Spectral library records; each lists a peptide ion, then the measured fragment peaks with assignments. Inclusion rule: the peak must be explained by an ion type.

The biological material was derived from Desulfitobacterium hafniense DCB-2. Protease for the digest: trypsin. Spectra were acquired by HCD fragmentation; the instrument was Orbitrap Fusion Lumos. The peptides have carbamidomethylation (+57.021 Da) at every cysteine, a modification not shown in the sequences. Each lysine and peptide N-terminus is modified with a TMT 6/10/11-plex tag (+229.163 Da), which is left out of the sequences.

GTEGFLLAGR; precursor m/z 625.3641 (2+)
112.088	10	imm R-NH3
120.082	23	imm F
158.094	25	y1-NH3
175.121	61	y1
185.130	4	int. LA
215.116	17	y2-NH3
227.178	4	int. LL
230.172	84	whole tag
231.100	5	int. TE
232.142	10	y2
259.199	3	a1
286.154	17	y3-NH3
287.195	7	b1
288.121	4	int. TEG
303.180	13	y3
318.184	8	int. GFL
334.143	6	int. EGF
360.248	7	a2
388.243	7	b2
399.239	5	y4-NH3
416.266	8	y4
489.293	9	a3
517.288	17	b3
529.352	6	y5
574.309	47	b4
616.359	7	p-H2O^2
676.420	5	y6
693.384	49	a5
721.379	100	b5
733.441	31	y7
806.468	19	a6
834.464	73	b6
862.484	9	y8
947.548	20	b7
963.533	9	y9
1018.584	7	b8
Estimated confidence: firm, 99%

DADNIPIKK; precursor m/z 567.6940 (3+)
230.172	68	whole tag
301.117	5	int. ADN
345.201	27	b1
367.275	5	y2^2
376.280	32	y1
388.244	7	a2
416.239	11	b2
472.344	66	y4^2
528.887	7	y5^2
531.267	74	b3
561.691	2	p-H2O^3
562.024	6	p-NH3^3
562.354	8	p-NH3^3+i
585.909	17	y6^2
586.413	19	y6^2+i
617.316	12	a4
628.285	3	b4-NH3
643.423	3	y7^2
645.311	100	b4
663.403	7	b8^2
663.904	9	b8^2+i
678.942	12	y8^2
679.443	15	y8^2+i
730.401	33	a5
733.542	16	y2
758.396	53	b5
846.627	8	y3
855.450	5	b6
943.681	64	y4
968.536	7	b7
Estimated confidence: firm, 99%

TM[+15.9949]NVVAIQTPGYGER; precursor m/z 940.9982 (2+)
136.077	10	imm Y
158.094	16	y1-NH3
175.120	71	y1
230.172	100	whole tag
303.226	59	a1
313.190	7	int. NVV
318.147	14	int. PGY
331.221	64	b1
344.159	11	y3-NH3
361.186	13	y3
375.169	10	int. PGYG
414.259	27	b2-CH4SO
478.259	7	b2
504.214	19	int. PGYGE
507.224	8	y4-NH3
524.251	9	y4
528.303	61	b3-CH4SO
564.245	6	y5-NH3
592.302	16	b3
627.372	64	b4-CH4SO
661.300	43	y6-NH3
663.376	11	a4
678.326	64	y6
691.370	11	b4
726.441	55	b5-CH4SO
762.349	14	y7-NH3
779.375	16	y7
790.440	14	b5
797.479	60	b6-CH4SO
861.476	15	b6
890.415	8	y8-NH3
907.433	19	y8
909.000	9	p-CH4SO^2
910.564	29	b7-CH4SO
1020.522	15	y9
1038.623	12	b8-CH4SO
1039.627	15	b8-CH4SO+i
1091.557	32	y10
1190.626	30	y11
1289.693	10	y12
1403.741	10	y13
1486.775	10	y14-CH4SO
Estimated confidence: firm, 99%

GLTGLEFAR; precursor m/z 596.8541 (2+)
102.056	7	imm E
112.088	5	imm R-NH3
120.082	41	imm F
143.119	5	int. GL-CO
157.110	3	y1-H2O
158.094	21	y1-NH3
171.115	4	int. GL
175.121	70	y1
191.120	6	int. FA-CO
219.115	8	int. FA
229.132	19	y2-NH3
230.173	44	whole tag
243.136	4	int. LE
246.159	6	y2
249.126	4	int. EF-CO
254.153	3	int. LTG-H2O
259.200	7	a1
272.163	5	int. LTG
277.121	2	int. EF
287.195	19	b1
300.159	4	int. GLE
372.285	16	a2
376.202	13	y3-NH3
393.228	31	y3
400.280	19	b2
401.207	3	int. TGLE
473.334	4	a3
483.319	2	b3-H2O
501.329	15	b3
505.245	2	y4-NH3
522.273	4	y4
530.356	3	a4
540.341	2	b4-H2O
558.351	58	b4
587.849	5	p-H2O^2
635.357	3	y5
643.441	28	a5
671.436	52	b5
692.379	13	y6
772.484	21	a6
775.415	2	y7-H2O
793.428	20	y7
800.479	100	b6
906.513	9	y8
919.554	9	a7
947.549	22	b7
Estimated confidence: firm, 99%

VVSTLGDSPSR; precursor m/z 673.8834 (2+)
112.088	4	imm R-NH3
158.094	9	y1-NH3
175.121	31	y1
230.172	100	whole tag
245.127	5	y2-NH3
286.142	2	int. LGD
301.246	19	a1
329.242	23	b1
342.180	15	y3-NH3
359.207	5	y3
400.316	3	a2
428.229	4	y4-H2O
428.311	14	b2
429.213	6	y4-NH3
446.240	63	y4
515.344	7	b3
588.397	2	a4
598.382	6	b4-H2O
616.393	12	b4
618.290	3	y6
729.478	4	b5
731.376	3	y7
786.500	4	b6
901.527	28	b7
919.455	10	y9
960.567	3	a8
988.560	6	b8
1018.525	19	y10
Estimated confidence: firm, 99%